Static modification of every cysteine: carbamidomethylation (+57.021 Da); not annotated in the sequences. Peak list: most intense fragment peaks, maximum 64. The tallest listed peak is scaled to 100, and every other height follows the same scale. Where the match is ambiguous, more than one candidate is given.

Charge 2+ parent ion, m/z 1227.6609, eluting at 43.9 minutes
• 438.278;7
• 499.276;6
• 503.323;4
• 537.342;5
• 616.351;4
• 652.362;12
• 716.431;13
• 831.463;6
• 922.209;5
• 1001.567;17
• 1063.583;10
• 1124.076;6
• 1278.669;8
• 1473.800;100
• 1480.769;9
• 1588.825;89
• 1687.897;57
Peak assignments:
| m/z | ion |
|---|---|
| 503.323 | y5 |
| 716.431 | y8 |
| 831.463 | y9 |
| 1001.567 | y11 |
| 1473.800 | y15 |
| 1588.825 | y16 |
| 1687.897 | y17 |
| 537.342 | int(PIVQV) |
Candidates:
1. SEIPIVQVDPVFEGLDGGVGSLVK | 0.90
Modifications: none
Monoisotopic mass: 2453.3054 Da
Bonds covered: 7 of 23
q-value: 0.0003
Precursor neutral mass: 2453.307 Da
Order not fixed by the main ion series: S1-Q7, P10-E13, G14-L15, G17-V19, G20-K24

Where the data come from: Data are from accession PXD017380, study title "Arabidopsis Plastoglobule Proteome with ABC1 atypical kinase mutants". The specimen is from Arabidopsis thaliana. Experimental condition: strain: Col-0; time: 2.5 weeks growth; medium: soil, 16 hour photoperiod. Cleaved with trypsin. Measured on Q Exactive.